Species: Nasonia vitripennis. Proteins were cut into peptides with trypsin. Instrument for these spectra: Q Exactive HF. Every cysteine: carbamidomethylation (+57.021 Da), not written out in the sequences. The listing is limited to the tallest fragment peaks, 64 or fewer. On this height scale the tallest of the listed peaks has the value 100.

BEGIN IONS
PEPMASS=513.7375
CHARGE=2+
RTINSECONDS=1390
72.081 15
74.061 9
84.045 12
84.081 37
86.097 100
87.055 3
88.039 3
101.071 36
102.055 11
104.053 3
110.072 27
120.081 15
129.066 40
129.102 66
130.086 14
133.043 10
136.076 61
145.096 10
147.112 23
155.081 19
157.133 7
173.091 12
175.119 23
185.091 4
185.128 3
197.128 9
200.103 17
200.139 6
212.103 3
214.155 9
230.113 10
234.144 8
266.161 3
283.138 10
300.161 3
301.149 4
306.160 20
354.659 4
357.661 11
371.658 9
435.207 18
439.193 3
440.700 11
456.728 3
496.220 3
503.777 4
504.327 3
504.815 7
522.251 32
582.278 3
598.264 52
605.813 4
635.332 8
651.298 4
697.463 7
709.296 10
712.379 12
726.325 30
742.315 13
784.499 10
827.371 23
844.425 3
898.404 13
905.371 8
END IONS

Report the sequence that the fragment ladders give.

Precursor m/z 513.7375 at 2+ works out to 1025.460 Da neutral mass.

y ladder from the C-terminus, baseline water + proton = 19.018:
y1 175.119: +156.101 = R
y2 306.160: +131.041 = M
y3 435.207: +129.047 = E
y4 598.264: +163.057 = Y
y5 726.325: +128.061 = Q
y6 827.371: +101.046 = T
y7 898.404: +71.033 = A
Last y -> MH+ (whole peptide): 128.06 = possibly Q, or A + G (order not shown)

b series, N-terminal end first, starting from the mass of a proton (1.007):
b? 129.066: +128.059 = possibly Q, or A + G (order not shown)
b? 200.103: +71.037 = A
b? 301.149: +101.046 = T

So far the sequence reads (128.059 Da)ATQYEMR, with masses in place of the unread parts.

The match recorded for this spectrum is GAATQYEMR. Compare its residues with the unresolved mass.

128.059: GA, 128.059 by calculation
Peptide mass: 1025.460 Da (calculated).

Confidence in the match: 99%
Fragment annotation: imm(Y) 136.076, y4 598.264, b2 129.066, a2 101.071, y5 726.325, y1 175.119, y6 827.371, y2 306.160, y3 435.207, b3 200.103, y7 898.404, imm(E-H2O) 84.045, y7-H2O++ 440.700, imm(E) 102.055, b4-H2O 283.138, y5-NH3 709.296, imm(T) 74.061, b4 301.149, y5-H2O++ 354.659, imm(M) 104.053
Likely also present: CPRPACYISGGSSK, 3+, precursor 513.91. Ions: y1 147.112, y2 234.144, y6 522.251, b5 582.278, y7 635.332, b6 742.315, b7 905.371